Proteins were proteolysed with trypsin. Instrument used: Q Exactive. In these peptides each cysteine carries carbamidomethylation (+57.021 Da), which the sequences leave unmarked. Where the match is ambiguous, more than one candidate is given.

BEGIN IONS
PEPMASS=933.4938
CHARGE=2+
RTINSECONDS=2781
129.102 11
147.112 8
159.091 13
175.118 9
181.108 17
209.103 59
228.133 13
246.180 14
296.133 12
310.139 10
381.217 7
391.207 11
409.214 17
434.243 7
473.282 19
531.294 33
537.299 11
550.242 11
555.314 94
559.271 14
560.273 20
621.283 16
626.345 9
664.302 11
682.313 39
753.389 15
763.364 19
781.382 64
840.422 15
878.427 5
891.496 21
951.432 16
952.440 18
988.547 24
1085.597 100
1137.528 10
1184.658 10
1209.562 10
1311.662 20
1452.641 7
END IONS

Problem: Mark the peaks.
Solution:
y_1: 147.112
y_2: 246.180
y_5: 555.314
y_6: 626.345
y_9: 891.496
y_10: 988.547
y_11: 1085.597
y_12: 1184.658
b_2: 209.103
b_3: 296.133
b_4: 409.214
b_7: 682.313
b_8: 781.382
b_9: 878.427
b_14: 1311.662
b_16^2: 753.389
y_1-H2O: 129.102
y_5-H2O: 537.299
b_4-H2O: 391.207
b_7-H2O: 664.302
b_8-H2O: 763.364
a_2: 181.108
internal PPD: 310.139
internal PPPPAA: 531.294

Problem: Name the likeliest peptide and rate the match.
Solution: HASLTGDVPPPPAAPPDVK
Estimated confidence: confident, 99%

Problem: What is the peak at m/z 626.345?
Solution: The signal at m/z 626.345 corresponds to y_6, namely the last 6 residues (APPDVK), charge 1+.